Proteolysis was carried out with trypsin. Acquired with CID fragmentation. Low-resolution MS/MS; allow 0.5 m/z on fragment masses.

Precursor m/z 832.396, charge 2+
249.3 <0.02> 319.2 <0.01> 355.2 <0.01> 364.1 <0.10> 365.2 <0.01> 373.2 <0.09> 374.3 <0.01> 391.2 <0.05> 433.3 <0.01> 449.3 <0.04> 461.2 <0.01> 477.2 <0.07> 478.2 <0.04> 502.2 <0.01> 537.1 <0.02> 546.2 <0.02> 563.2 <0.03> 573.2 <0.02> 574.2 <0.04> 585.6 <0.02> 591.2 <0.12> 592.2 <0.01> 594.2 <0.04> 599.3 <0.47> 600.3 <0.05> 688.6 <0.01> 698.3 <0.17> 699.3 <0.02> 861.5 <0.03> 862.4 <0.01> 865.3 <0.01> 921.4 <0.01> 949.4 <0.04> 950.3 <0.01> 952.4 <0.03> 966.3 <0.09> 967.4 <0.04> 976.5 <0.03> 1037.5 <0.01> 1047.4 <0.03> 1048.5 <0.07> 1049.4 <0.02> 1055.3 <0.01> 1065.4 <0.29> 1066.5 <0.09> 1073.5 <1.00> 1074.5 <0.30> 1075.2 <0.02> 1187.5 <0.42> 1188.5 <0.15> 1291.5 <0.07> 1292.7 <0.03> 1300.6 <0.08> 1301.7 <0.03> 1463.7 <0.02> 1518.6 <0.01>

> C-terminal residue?
Lysine (K).

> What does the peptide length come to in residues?
A total of 14 residues.

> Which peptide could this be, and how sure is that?
* AEYINPDYVPEPEK [0.99]

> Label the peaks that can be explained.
{"b3": 364.1, "b3 iso1": 365.2, "y3": 373.2, "y3 iso1": 374.3, "a4": 449.3, "b4": 477.2, "a5": 563.2, "b5-H2O": 573.2, "b5-NH3": 574.2, "b5": 591.2, "b5 iso1": 592.2, "y10++": 594.2, "y5": 599.3, "y5 iso1": 600.3, "y6": 698.3, "y6 iso1": 699.3, "y7": 861.5, "y7 iso1": 862.4, "b8-NH3": 949.4, "b8-NH3 iso1": 950.3, "b8": 966.3, "b8 iso1": 967.4, "y8": 976.5, "b9-H2O": 1047.4, "b9-NH3": 1048.5, "b9-NH3 iso1": 1049.4, "b9": 1065.4, "b9 iso1": 1066.5, "y9": 1073.5, "y9 iso1": 1074.5, "y10": 1187.5, "y10 iso1": 1188.5, "b11": 1291.5, "b11 iso1": 1292.7, "y11": 1300.6, "y11 iso1": 1301.7}

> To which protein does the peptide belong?
Citrate synthase (B9G79_06715, A0A1Z3N722, Bdellovibrio bacteriovorus), residues 2 to 15; it is shared, with other genes numbering 1.

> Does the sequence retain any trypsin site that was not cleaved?
Missed cleavages: none.

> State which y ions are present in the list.
y3, y5, y6, y7, y8, y9, y10 and y11.